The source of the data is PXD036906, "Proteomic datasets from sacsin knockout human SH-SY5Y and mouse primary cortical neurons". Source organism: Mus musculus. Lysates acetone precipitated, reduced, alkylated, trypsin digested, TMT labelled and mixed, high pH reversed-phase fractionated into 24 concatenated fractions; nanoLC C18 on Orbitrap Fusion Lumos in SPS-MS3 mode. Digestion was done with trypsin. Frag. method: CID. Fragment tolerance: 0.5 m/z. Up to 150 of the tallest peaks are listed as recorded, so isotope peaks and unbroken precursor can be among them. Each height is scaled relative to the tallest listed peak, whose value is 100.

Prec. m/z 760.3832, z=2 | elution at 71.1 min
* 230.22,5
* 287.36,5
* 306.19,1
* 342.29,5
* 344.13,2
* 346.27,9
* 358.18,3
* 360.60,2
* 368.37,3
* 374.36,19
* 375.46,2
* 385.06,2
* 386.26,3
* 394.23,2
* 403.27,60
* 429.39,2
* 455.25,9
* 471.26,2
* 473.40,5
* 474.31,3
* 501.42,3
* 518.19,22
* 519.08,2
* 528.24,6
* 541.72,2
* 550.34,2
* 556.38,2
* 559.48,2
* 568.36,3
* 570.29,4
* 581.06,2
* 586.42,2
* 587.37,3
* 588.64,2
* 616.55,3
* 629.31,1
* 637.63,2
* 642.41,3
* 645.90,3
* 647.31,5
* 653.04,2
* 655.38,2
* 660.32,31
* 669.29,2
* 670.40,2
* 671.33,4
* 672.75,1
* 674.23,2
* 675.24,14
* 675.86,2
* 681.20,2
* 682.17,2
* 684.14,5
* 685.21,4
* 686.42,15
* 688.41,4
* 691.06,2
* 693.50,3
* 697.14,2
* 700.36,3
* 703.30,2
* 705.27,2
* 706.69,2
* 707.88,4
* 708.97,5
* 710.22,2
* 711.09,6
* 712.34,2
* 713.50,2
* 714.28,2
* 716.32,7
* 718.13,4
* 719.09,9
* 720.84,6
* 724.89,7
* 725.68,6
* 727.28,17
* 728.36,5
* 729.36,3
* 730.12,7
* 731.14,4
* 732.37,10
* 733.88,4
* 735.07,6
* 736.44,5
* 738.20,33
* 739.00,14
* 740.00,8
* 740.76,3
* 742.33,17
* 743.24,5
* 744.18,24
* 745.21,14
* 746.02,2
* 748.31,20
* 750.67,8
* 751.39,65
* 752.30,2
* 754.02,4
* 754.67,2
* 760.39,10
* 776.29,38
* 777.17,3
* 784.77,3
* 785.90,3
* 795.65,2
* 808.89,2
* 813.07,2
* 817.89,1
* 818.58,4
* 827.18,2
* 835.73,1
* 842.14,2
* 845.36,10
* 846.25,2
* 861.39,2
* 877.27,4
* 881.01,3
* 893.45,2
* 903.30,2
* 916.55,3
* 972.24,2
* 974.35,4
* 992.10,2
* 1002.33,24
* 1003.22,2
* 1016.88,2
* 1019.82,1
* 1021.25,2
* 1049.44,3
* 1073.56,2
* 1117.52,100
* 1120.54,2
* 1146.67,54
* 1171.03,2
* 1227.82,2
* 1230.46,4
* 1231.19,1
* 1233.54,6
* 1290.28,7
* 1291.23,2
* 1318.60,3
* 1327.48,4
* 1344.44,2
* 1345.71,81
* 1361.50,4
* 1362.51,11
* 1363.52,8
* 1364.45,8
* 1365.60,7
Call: [+229.1629]-GSPGFTPEDLDR
Reliability: high
Modified residues: a TMT 6/10/11-plex tag on the N-terminus
Precursor error: +0.1 ppm
Intensity explained: 54%
Cleavages seen: 10 of 11
Protein match: Breast cancer anti-estrogen resistance protein 1 (Bcar1, Q61140)
Location: 571-582
Organism: Mus musculus
Observed mass: 1518.752 Da
Peak labels: 346.27 = a2, 374.36 = b2, 375.46 = b2 isotope, 403.27 = y3, 518.19 = y4, 519.08 = y4 isotope, 528.24 = b4, 675.24 = b5, 727.28 = y6-NH3, 728.36 = y6-NH3 isotope, 744.18 = y6, 745.21 = y6 isotope, 748.31 = a6, 751.39 = p-H2O++, 776.29 = b6, 777.17 = b6 isotope, 845.36 = y7, 846.25 = y7 isotope, 1002.33 = b8, 1003.22 = b8 isotope, 1049.44 = y9, 1117.52 = b9, 1146.67 = y10, 1230.46 = b10, 1233.54 = y11, 1345.71 = b11